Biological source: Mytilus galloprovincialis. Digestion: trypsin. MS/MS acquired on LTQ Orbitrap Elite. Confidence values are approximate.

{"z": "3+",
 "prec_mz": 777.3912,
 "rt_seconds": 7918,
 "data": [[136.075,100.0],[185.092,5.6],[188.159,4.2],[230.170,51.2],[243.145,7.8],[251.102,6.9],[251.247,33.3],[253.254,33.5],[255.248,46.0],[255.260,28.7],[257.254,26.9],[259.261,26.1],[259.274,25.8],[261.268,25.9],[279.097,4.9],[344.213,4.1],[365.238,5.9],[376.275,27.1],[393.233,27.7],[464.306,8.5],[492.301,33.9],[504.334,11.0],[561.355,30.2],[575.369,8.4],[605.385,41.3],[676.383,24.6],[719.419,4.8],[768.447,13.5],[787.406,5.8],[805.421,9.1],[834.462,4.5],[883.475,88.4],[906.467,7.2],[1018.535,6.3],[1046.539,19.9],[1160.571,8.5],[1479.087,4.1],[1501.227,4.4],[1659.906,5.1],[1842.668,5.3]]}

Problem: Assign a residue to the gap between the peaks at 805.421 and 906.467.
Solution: Between the peaks lies a gap of 101.046, matching threonine (T), for which the residue mass is 101.048.

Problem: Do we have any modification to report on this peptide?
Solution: Yes, the peptide has a TMT 6/10/11-plex tag on the N-terminus, deamidation on N12 and a TMT 6/10/11-plex tag on K15.

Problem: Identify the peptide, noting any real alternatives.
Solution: (tmt)-YVLYDYNYTTEN(deam)GQK(tmt) (near certain, 99%)

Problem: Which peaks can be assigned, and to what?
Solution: imm Y 136.075, whole tag 230.170, YD-CO internal 251.102, YD internal 279.097, a1 365.238, y1 376.275, b1 393.233, a2 464.306, b2 492.301, y2 504.334, y3 561.355, b3 605.385, y4 676.383, b4 768.447, y5-H2O 787.406, y5 805.421, b5 883.475, y6 906.467, b6 1046.539, b7 1160.571

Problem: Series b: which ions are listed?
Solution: b1, b2, b3, b4, b5, b6 and b7.

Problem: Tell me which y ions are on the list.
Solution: y1, y2, y3, y4, y5 and y6.